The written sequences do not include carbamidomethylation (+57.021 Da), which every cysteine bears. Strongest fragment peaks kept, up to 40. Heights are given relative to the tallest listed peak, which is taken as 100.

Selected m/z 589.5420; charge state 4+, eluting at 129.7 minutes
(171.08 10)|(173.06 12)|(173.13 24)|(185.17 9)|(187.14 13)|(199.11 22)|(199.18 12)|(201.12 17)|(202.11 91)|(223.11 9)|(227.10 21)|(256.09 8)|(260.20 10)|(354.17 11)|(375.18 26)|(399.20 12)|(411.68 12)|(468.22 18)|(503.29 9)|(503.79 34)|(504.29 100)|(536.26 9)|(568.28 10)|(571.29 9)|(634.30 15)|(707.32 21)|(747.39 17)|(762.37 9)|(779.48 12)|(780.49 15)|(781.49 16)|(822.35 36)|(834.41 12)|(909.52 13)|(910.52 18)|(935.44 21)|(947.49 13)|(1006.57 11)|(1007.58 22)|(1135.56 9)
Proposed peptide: GDTSGAYRDALLSIIN[+0.9840]GNHATAH
Probability correct: 90%
Modifications: deamidation on N16 | Matched intensity: 23% | Cleavages seen: 7 of 22 | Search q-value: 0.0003 | Protein match: Annexin (nex-1, G5EEA8) | Location: 300-322 | Protein's organism: Caenorhabditis elegans | Precursor neutral mass: 2354.139 Da
Identified fragments:
822.35 → y8
935.44 → y9
707.32 → y7
468.22 → y9^2+
399.20 → y4
411.68 → y8^2+
173.06 → b2
354.17 → y7^2+
568.28 → y11^2+
536.26 → y5
1135.56 → y11
256.09 → b3-H2O

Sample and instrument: The study's record names Caenorhabditis elegans and Homo sapiens. The proteins were cleaved with trypsin. Spectra were acquired by HCD fragmentation; the instrument was Q Exactive HF.